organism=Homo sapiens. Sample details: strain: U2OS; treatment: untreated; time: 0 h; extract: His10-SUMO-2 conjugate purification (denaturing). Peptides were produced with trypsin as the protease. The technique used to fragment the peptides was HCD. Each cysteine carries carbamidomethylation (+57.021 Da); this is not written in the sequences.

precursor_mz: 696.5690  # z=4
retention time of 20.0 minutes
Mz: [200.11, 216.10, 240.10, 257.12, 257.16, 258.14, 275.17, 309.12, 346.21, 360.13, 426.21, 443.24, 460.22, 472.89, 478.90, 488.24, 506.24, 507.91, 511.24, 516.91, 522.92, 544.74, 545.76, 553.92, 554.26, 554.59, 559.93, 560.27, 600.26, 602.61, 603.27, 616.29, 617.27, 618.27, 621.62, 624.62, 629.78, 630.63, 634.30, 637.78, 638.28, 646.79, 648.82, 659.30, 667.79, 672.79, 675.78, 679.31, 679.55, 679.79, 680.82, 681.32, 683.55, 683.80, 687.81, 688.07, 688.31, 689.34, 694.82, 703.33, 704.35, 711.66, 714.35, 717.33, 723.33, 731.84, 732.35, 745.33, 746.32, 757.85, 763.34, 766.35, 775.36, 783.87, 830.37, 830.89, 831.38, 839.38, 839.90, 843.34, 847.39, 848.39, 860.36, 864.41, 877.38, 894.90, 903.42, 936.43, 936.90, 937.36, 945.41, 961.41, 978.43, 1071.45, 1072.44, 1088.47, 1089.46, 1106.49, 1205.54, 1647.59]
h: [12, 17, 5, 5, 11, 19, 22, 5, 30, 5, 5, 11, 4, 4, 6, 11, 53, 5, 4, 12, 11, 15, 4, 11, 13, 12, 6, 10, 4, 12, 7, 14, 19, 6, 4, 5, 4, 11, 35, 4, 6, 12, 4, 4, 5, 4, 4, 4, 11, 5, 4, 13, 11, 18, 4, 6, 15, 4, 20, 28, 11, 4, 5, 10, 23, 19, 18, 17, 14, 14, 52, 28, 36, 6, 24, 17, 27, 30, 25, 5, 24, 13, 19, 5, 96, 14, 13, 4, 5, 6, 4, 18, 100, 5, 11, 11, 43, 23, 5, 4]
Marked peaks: 275.17 -> y2, 346.21 -> y3, 506.24 -> y4, 634.30 -> y5, 763.34 -> y6, 877.38 -> y7, 978.43 -> y8, 1106.49 -> y9, 200.11 -> b1, 443.24 -> b3, 732.35 -> b6, 847.39 -> b7, 488.24 -> b8 2+, 545.76 -> b9 2+, 1205.54 -> b10, 603.27 -> b10 2+, 646.79 -> b11 2+, 703.33 -> b12 2+, 731.84 -> b13 2+, 775.36 -> b14 2+, 839.38 -> b15 2+, 559.93 -> b15 3+, 903.42 -> b16 2+, 602.61 -> b16 3+, 717.33 -> b19 3+, 257.16 -> y2-H2O, 258.14 -> y2-NH3, 617.27 -> y5-NH3, 745.33 -> y6-H2O, 746.32 -> y6-NH3, 860.36 -> y7-NH3, 961.41 -> y8-NH3, 1088.47 -> y9-H2O, 1089.46 -> y9-NH3, 544.74 -> y9-H2O 2+, 426.21 -> b3-NH3, 714.35 -> b6-H2O, 830.37 -> b7-NH3, 637.78 -> b11-H2O 2+, 638.28 -> b11-NH3 2+, 694.82 -> b12-NH3 2+, 723.33 -> b13-NH3 2+, 766.35 -> b14-H2O 2+, 830.89 -> b15-NH3 2+, 894.90 -> b16-NH3 2+, 216.10 -> internal SQ, 257.12 -> internal QQ, 360.13 -> internal QCA
Match: [Carbamyl]-RKDTTSDKDDSLGSQQTNEQCAQK (confidence 0.99)
Mods: carbamylation on the N-terminus | Molecular formula: C107H179N37O48S | Protein: Nuclear autoantigen Sp-100 (SP100, P23497) | Protein's organism: Homo sapiens | Precursor neutral mass: 2782.247 Da | Order not fixed by the main ion series: K2-D3, T4-S6, Q23-K24